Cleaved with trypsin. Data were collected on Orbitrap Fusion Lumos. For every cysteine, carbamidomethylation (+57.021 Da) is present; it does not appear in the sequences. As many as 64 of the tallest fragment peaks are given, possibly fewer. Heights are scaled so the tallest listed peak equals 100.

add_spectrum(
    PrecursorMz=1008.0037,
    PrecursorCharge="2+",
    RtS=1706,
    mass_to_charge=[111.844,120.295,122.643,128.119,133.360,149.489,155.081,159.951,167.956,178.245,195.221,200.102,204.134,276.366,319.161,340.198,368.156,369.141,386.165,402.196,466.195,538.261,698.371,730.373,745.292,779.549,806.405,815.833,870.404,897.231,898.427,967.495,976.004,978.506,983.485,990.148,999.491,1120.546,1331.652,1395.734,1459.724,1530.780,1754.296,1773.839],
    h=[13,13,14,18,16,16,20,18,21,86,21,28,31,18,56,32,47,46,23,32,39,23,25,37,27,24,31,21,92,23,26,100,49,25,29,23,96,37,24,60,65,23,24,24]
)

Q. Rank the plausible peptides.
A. QAADVAPNKHISAFVM(+15.99)DGK [confident]

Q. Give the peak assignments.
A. b2 at 200.102, y2 at 204.134, y3 at 319.161, PNK internal at 340.198, b4-18 at 368.156, b4-17 at 369.141, b4 at 386.165, y4-64 at 402.196, y4 at 466.195, b6-18 at 538.261, y13-64(2+) at 698.371, y13(2+) at 730.373, y8-64 at 806.405, y8 at 870.404, p-64(2+) at 976.004, y9 at 983.485, p-17(2+) at 999.491, y10 at 1120.546, y13-64 at 1395.734, y13 at 1459.724, y14 at 1530.780

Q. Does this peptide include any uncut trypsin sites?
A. 1, namely after K9.

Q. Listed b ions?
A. b2 and b4.

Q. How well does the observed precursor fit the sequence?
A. A theoretical m/z of 1008.0044 puts the error at -0.7 ppm.